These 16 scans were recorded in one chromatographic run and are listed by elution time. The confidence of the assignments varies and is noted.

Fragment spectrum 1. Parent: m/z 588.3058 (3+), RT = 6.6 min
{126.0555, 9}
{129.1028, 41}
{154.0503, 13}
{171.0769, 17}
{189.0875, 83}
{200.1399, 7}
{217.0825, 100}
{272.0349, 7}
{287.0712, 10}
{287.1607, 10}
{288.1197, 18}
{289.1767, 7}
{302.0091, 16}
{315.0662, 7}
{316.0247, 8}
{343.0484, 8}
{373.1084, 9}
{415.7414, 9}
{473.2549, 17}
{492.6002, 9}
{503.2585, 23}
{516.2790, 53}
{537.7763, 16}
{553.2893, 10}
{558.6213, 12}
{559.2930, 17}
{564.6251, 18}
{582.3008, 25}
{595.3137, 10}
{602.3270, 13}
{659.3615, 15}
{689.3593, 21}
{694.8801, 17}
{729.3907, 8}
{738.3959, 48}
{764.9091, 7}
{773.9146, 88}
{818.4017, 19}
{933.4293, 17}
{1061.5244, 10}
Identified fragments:
503.26	y(5)
602.33	y(6) +V
689.36	y(7) +S
818.40	y(8) +E
933.43	y(9) +D
1061.52	y(10) +K
595.31	y(11)^2 +K
659.36	y(12)^2 +K
694.88	y(13)^2 +A
738.40	y(14)^2 +S
492.60	y(14)^3
773.91	y(15)^2 +A
516.28	y(15)^3
559.29	y(16)^3 +E
217.08	b(2) +SE
288.12	b(3) +A
415.74	b(8)^2
473.25	b(9)^2 +D
537.78	b(10)^2 +E
729.39	y(14)-H2O^2
764.91	y(15)-H2O^2
189.09	a(2)
582.30	precursor-H2O^3
200.14	int(AK)
ID: SEASAKKKDESVARADA, probability 99%

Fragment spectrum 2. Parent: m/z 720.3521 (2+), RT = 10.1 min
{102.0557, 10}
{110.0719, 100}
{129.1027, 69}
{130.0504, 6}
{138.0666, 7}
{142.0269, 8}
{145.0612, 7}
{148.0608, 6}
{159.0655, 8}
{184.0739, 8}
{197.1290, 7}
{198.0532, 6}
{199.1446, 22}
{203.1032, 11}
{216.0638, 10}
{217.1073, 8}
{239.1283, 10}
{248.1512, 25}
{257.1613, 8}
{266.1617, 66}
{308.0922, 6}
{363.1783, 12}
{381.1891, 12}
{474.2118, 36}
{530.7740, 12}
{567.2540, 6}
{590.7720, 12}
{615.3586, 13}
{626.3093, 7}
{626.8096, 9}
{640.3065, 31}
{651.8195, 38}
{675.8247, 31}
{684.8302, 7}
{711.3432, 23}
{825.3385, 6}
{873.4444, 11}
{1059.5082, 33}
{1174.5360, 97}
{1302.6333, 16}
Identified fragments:
615.36	y(6)
873.44	y(8) +EE
1059.51	y(10) +GE
1174.54	y(11) +D
1302.63	y(12) +K
651.82	y(12)^2
266.16	b(2) +HK
381.19	b(3) +D
567.25	b(5) +GE
825.34	b(7) +EE
590.77	b(10)^2 +ARQ
640.31	b(11)^2 +V
675.82	b(12)^2 +A
248.15	b(2)-H2O
363.18	b(3)-H2O
711.34	precursor-H2O^2
102.06	Imm-E
110.07	Imm-H
ID: HKDGEEEARQVAA, probability 99%

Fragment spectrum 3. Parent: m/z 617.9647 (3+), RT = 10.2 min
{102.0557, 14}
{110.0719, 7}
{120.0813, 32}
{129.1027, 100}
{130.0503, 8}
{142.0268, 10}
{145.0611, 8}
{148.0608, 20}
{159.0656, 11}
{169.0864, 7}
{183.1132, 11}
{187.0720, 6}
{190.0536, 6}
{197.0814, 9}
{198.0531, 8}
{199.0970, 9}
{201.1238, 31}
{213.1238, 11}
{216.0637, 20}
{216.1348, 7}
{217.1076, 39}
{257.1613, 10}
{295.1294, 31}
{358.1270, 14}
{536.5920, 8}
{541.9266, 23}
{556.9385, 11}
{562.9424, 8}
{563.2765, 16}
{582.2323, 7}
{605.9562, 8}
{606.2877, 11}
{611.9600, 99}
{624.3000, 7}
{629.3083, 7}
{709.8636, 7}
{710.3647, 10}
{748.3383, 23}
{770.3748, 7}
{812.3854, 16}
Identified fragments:
148.06	y(1) +E
295.13	y(2) +F
624.30	y(5) +NSK
748.34	y(13)^2
812.39	y(14)^2 +K
541.93	y(14)^3
130.05	y(1)-H2O
606.29	y(5)-H2O
770.37	b(14)-H2O^2
102.06	a(1)
201.12	a(2)
611.96	precursor-H2O^3
187.07	int(GE)
216.13	int(SK)
120.08	Imm-F
ID: EVKGEEKGENQNSKFE, probability 90%

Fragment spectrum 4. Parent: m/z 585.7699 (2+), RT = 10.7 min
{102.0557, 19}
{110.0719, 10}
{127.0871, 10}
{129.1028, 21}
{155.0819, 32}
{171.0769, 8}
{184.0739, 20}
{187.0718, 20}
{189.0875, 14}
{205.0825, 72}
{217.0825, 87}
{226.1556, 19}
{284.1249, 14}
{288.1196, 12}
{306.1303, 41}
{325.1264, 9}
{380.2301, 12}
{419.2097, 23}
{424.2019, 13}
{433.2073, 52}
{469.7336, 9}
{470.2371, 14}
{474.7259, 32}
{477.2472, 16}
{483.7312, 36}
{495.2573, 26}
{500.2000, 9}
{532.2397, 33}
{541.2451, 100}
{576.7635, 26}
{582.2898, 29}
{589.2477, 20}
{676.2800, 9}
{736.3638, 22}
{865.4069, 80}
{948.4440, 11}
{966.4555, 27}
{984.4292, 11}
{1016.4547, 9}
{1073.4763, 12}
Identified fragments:
205.08	y(2) +DA
306.13	y(3) +T
589.25	y(6) +PGE
676.28	y(7) +S
1016.45	y(10) +PKD
1073.48	y(11) +G
155.08	b(2) +PG
380.23	b(4) +PK
495.26	b(5) +D
582.29	b(6) +S
736.36	b(8) +PG
865.41	b(9) +E
433.21	b(9)^2
966.46	b(10) +T
483.73	b(10)^2
541.25	b(11)^2 +D
187.07	y(2)-H2O
288.12	y(3)-H2O
477.25	b(5)-H2O
424.20	b(9)-H2O^2
948.44	b(10)-H2O
474.73	b(10)-H2O^2
532.24	b(11)-H2O^2
127.09	a(2)
576.76	precursor-H2O^2
189.09	int(TD-CO)
217.08	int(TD)
226.16	int(PK)
284.12	int(PGE)
500.20	int(PGETD)
102.06	Imm-E
ID: PGPKDSPGETDA, probability 99%

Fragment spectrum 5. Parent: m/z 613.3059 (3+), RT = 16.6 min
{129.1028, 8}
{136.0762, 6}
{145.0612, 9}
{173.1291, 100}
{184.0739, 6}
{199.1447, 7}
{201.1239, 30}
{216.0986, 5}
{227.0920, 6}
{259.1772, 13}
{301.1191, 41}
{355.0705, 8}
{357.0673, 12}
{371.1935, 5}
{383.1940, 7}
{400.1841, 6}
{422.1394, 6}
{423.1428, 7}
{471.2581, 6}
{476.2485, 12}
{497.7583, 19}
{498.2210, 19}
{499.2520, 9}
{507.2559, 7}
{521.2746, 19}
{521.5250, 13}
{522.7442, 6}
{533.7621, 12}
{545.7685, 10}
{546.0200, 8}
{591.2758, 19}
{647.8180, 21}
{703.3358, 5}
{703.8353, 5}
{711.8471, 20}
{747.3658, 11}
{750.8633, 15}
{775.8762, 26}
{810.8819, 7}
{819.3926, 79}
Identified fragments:
476.25	y(8)^2
533.76	y(9)^2 +D
591.28	y(10)^2 +D
647.82	y(11)^2 +I
711.85	y(12)^2 +Q
747.37	y(13)^2 +A
775.88	y(14)^2 +G
819.39	y(15)^2 +S
201.12	b(2) +SL
703.34	y(12)-NH3^2
810.88	y(15)-NH3^2
173.13	a(2)
145.06	int(SG)
216.10	int(SGA)
703.84	y(12)-NH3^2 iso1
ID: SLSGAQIDDNNPRRTGH, probability 99%

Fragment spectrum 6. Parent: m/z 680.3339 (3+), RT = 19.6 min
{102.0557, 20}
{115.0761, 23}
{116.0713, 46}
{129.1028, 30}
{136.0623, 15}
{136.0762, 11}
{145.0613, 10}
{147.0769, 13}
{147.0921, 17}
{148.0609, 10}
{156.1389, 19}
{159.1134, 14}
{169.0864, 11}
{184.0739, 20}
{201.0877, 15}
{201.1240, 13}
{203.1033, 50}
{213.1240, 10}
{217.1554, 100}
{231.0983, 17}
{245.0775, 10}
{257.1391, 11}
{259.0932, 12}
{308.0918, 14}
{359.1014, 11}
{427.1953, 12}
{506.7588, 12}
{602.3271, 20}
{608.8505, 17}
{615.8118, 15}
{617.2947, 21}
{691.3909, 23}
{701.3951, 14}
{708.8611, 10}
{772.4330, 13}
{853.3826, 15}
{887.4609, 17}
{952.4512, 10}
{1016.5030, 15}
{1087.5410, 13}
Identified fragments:
602.33	y(5)
701.40	y(6) +V
772.43	y(7) +A
887.46	y(8) +D
1016.50	y(9) +E
1087.54	y(10) +A
201.12	b(2) +LS
853.38	b(8)
427.20	b(8)^2
952.45	b(9) +V
102.06	Imm-E
ID: LSSEHNGQVAEDAVSRPKD, probability 90%

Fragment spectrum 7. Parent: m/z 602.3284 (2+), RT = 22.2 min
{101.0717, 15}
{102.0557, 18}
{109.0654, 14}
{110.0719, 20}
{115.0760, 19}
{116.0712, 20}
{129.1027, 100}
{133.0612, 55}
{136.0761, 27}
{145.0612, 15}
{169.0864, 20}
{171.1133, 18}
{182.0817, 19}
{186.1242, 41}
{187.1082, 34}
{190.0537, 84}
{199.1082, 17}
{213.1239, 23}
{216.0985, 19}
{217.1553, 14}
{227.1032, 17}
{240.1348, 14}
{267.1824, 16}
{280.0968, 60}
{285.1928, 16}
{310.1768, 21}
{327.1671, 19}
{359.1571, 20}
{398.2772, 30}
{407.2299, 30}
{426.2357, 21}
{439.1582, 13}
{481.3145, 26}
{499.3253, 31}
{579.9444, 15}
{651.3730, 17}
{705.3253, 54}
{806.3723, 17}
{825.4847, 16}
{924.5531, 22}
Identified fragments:
133.06	y(1) +N
280.10	y(2) +M[Oxidation]
705.33	y(6)
806.37	y(7) +T
186.12	b(2) +GK
285.19	b(3) +V
398.28	b(4) +L
499.33	b(5) +T
825.48	b(8) +PTQ
924.55	b(9) +V
216.10	y(2)-CH4SO
267.18	b(3)-H2O
481.31	b(5)-H2O
327.17	int(PTQ)
426.24	int(PTQV)
101.07	Imm-Q
ID: GKVLTPTQVM[Oxidation]N, probability 99%

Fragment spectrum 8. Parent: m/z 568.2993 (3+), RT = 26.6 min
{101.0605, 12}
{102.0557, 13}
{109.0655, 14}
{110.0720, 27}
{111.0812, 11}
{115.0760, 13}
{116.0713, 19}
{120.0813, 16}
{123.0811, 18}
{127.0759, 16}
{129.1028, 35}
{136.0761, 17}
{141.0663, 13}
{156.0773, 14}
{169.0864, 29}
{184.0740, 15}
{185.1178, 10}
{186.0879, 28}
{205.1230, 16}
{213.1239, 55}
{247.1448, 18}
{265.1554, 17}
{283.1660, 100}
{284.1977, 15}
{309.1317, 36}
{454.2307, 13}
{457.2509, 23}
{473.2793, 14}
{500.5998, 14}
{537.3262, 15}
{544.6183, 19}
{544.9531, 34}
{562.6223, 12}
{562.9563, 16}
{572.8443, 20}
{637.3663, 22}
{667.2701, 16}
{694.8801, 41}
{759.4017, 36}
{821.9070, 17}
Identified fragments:
473.28	y(8)^2
537.33	y(9)^2 +K
572.84	y(10)^2 +A
637.37	y(11)^2 +E
694.88	y(12)^2 +D
759.40	y(13)^2 +E
544.62	y(14)^3 +N
186.09	b(2) +AN
562.62	precursor-NH3^3
102.06	Imm-E
544.95	y(14)^3 iso1
562.96	precursor-NH3^3 iso1
ID: ANEDEAKAETIRSLR, probability 90%

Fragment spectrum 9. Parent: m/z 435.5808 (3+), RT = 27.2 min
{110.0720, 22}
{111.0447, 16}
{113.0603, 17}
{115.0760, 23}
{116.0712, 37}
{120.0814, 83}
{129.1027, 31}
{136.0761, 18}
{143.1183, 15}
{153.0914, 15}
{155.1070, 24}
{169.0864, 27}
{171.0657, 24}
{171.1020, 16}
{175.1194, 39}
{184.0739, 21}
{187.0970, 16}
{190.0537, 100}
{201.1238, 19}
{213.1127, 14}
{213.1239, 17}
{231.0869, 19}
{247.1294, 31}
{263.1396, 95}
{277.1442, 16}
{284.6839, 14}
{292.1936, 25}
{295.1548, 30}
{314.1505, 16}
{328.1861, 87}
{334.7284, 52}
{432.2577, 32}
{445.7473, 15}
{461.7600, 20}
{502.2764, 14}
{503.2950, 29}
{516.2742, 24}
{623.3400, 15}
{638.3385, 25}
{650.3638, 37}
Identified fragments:
175.12	y(1) +R
432.26	y(4) +SAV
503.30	y(5) +A
650.36	y(6) +F
328.19	b(5)^2
516.27	b(9)^2
638.34	b(5)-NH3
120.08	Imm-F
ID: RRLNDFASAVR, probability 99%

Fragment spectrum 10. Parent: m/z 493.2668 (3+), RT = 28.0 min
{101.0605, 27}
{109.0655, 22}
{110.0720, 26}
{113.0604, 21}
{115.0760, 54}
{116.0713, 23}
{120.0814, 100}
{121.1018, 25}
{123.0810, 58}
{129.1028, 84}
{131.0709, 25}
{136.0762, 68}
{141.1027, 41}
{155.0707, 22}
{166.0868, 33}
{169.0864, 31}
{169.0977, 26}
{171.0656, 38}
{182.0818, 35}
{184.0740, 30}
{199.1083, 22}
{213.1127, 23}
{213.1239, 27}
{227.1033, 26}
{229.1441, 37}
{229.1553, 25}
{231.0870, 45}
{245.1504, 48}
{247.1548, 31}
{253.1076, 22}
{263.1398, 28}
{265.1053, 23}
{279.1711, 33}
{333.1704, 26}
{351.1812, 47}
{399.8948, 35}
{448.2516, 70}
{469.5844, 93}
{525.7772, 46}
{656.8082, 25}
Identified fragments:
182.08	y(1) +Y
469.58	y(12)^3
169.10	b(2) +AP
141.10	a(2)
136.08	Imm-Y
ID: APENAPLKSKM[Oxidation]IY, probability 60%

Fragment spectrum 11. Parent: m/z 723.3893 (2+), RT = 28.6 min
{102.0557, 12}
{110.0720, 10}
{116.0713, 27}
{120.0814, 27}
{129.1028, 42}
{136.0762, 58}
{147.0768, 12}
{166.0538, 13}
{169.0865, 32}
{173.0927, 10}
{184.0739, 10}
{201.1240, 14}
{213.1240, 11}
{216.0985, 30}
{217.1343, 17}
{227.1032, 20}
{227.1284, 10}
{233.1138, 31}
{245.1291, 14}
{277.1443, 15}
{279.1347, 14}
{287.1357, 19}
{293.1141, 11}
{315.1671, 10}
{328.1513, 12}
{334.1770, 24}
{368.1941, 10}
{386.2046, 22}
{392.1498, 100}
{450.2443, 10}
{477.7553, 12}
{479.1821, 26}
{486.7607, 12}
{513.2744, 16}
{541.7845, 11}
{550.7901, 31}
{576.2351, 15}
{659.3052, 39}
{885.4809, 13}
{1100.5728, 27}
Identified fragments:
233.11	y(2) +VD
216.10	b(2) +SQ
287.14	b(3) +A
386.20	b(4) +V
885.48	b(9)
486.76	b(10)^2 +S
1100.57	b(12) +AG
550.79	b(12)^2
368.19	b(4)-H2O
477.76	b(10)-H2O^2
513.27	b(11)-H2O^2
541.78	b(12)-H2O^2
ID: SQAVKQTAASAGLVD, probability 99%

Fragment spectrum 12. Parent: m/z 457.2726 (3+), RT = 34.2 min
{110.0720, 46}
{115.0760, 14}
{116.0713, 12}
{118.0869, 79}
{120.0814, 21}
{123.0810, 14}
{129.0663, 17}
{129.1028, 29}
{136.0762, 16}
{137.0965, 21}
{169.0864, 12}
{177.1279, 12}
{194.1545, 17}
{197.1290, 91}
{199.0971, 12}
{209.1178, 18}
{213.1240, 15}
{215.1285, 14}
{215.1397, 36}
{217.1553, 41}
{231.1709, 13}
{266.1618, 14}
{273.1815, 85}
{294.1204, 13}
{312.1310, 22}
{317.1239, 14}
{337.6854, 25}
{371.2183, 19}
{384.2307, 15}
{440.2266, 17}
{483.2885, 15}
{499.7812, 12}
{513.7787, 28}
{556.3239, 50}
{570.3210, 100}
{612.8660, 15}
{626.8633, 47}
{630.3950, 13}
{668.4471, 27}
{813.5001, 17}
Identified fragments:
118.09	y(1) +V
231.17	y(2) +L
668.45	y(6)
312.13	b(3) +SSH
440.23	b(4) +K
513.78	b(9)^2
570.32	b(10)^2 +I
626.86	b(11)^2 +L
294.12	b(3)-H2O
110.07	Imm-H
136.08	Imm-Y
ID: SSHKYVPRAILV, probability 99%

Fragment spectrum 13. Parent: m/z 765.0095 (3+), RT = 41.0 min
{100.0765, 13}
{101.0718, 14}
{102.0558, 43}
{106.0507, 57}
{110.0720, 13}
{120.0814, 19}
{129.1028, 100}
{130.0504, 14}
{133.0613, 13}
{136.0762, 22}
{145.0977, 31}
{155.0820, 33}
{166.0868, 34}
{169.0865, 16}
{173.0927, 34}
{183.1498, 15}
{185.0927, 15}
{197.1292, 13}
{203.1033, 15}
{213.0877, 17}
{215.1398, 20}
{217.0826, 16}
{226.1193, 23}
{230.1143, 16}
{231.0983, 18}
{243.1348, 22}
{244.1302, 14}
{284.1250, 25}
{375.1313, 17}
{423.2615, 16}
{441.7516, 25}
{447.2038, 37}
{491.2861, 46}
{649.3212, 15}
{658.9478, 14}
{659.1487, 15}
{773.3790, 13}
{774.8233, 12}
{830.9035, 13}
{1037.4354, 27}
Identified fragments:
133.06	y(1) +N
1037.44	y(9)
774.82	y(14)^2
173.09	b(2) +AT
155.08	b(2)-H2O
284.13	b(3)-H2O
145.10	a(2)
101.07	Imm-Q
102.06	Imm-E
110.07	Imm-H
120.08	Imm-F
136.08	Imm-Y
ID: ATETTQLTADSHPSYHTDGFN, probability 60%

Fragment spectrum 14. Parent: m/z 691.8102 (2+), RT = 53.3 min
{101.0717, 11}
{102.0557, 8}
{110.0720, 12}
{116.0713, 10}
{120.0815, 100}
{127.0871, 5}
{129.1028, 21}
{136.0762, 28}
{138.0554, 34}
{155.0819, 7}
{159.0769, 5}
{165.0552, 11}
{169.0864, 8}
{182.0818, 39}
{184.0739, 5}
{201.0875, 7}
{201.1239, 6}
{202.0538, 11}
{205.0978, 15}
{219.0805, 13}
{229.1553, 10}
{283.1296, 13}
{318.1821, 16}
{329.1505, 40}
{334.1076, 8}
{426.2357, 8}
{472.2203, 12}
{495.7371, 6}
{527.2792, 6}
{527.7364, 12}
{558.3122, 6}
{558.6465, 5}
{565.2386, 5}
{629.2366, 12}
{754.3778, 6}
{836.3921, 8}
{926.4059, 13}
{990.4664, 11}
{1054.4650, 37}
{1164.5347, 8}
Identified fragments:
182.08	y(1) +Y
329.15	y(2) +F
754.38	y(6)
1164.53	y(10)
219.08	b(2) +AM[Oxidation]
334.11	b(3) +D
629.24	b(6) +ASH
926.41	b(9) +PSL
1054.47	b(10) +Q
527.74	b(10)^2
155.08	b(2)-CH4SO
565.24	b(6)-CH4SO
990.47	b(10)-CH4SO
159.08	int(AS)
201.12	int(SL)
426.24	int(PSLQ)
101.07	Imm-Q
110.07	Imm-H
120.08	Imm-F
136.08	Imm-Y
ID: AM[Oxidation]DASHPSLQFY, probability 99%

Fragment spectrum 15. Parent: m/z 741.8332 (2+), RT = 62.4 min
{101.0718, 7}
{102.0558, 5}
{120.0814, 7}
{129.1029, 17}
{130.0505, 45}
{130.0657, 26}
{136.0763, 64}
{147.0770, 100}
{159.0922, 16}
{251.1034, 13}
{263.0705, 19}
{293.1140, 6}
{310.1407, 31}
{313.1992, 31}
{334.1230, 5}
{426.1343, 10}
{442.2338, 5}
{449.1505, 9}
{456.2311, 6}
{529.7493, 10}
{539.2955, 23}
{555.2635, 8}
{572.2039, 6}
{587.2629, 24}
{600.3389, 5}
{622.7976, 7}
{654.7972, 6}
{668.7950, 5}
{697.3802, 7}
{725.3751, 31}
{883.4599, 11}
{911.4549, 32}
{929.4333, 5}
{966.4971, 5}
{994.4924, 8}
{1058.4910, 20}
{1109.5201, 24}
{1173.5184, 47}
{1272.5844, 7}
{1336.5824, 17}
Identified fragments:
147.08	y(1) +Q
310.14	y(2) +Y
572.20	y(4) +M[Oxidation]D
313.20	b(3) +VGR
539.30	b(5) +PE
725.38	b(6) +W
911.45	b(7) +W
456.23	b(7)^2
1058.49	b(8) +M[Oxidation]
529.75	b(8)^2
1173.52	b(9) +D
587.26	b(9)^2
1336.58	b(10) +Y
668.80	b(10)^2
130.05	y(1)-NH3
293.11	y(2)-NH3
994.49	b(8)-CH4SO
1109.52	b(9)-CH4SO
1272.58	b(10)-CH4SO
129.10	a(2)
697.38	a(6)
883.46	a(7)
263.07	int(M[Oxidation]D)
334.12	int(WM[Oxidation])
426.13	int(M[Oxidation]DY)
449.15	int(WM[Oxidation]D)
101.07	Imm-Q
102.06	Imm-E
136.08	Imm-Y
159.09	Imm-W
ID: VGRPEWWM[Oxidation]DYQ, probability 99%

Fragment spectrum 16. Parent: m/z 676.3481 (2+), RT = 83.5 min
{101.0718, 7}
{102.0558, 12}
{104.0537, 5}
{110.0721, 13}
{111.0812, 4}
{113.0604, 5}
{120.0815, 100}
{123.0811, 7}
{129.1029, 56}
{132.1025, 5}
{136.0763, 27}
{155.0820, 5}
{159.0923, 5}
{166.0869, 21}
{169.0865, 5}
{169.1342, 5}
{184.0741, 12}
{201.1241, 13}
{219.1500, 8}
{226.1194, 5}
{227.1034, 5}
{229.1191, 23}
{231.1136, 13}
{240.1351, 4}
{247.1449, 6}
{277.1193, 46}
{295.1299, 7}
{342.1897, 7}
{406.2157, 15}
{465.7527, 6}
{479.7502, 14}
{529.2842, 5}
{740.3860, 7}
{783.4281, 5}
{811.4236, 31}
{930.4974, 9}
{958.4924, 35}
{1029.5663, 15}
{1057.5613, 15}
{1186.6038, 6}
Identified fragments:
166.09	y(1) +F
295.13	y(2) +E
342.19	b(3) +ARN
740.39	b(7)
811.42	b(8) +A
406.22	b(8)^2
958.49	b(9) +F
479.75	b(9)^2
1057.56	b(10) +V
529.28	b(10)^2
1186.60	b(11) +E
277.12	y(2)-H2O
783.43	a(8)
930.50	a(9)
1029.57	a(10)
155.08	int(PG)
201.12	int(VE-CO)
219.15	int(FV-CO)
229.12	int(VE)
247.14	int(FV)
102.06	Imm-E
120.08	Imm-F
ID: ARNPPGFAFVEF, probability 99%

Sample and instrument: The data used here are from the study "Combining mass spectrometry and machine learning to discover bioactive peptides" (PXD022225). The sample was obtained from Mus musculus. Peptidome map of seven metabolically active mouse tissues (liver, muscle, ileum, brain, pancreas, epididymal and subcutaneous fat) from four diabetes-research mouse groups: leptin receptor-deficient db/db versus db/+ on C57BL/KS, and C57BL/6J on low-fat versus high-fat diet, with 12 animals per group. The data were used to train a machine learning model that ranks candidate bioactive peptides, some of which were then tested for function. The sample: material: brain; strain: C57BL/KS; genotype: Lepr db/+; health: lean control; time: age 15 weeks. There was no protease digestion in this experiment. The experiment used HCD for fragmentation.